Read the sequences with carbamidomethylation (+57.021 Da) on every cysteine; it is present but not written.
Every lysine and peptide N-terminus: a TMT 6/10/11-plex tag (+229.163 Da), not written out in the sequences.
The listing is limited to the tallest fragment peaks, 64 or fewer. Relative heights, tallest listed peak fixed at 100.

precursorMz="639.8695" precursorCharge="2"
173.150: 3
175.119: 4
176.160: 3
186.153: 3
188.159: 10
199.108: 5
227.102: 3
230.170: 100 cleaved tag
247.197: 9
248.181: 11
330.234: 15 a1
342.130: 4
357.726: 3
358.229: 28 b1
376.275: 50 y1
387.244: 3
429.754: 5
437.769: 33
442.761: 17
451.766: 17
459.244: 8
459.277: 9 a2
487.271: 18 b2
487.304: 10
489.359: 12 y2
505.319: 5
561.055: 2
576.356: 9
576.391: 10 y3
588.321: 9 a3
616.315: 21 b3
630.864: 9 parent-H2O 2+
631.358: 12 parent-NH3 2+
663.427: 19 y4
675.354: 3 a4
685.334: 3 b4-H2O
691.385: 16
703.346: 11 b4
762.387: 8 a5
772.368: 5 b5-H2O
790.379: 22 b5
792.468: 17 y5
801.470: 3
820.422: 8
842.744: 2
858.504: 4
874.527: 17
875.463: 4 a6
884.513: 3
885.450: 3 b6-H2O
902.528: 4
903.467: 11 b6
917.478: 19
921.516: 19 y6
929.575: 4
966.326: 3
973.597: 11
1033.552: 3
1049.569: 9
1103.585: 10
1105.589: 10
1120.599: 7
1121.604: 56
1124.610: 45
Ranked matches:
#1 QEESSLK, probability 0.99
Elemental formula: C49[13C]8H97N11[15N]2O19; Calculated monoisotopic mass: 1277.7233 Da; From protein: Serine/threonine-protein kinase WNK1 (WNK1, Q9H4A3); Residues: 584-590; Organism: Homo sapiens; Observed mass: 1277.724 Da; Residues the ladder does not order: none

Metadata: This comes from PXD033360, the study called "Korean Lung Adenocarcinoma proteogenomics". The sample originates from Homo sapiens. Experimental condition: material: lung tissue; clinical group: never-smoker lung adenocarcinoma without EGFR or ALK alteration; extract: tryptic peptides, high-pH reversed-phase fraction, global proteome; fraction: 23. Protein digestion was performed with trypsin. Spectra were acquired by HCD fragmentation; the instrument was Q Exactive.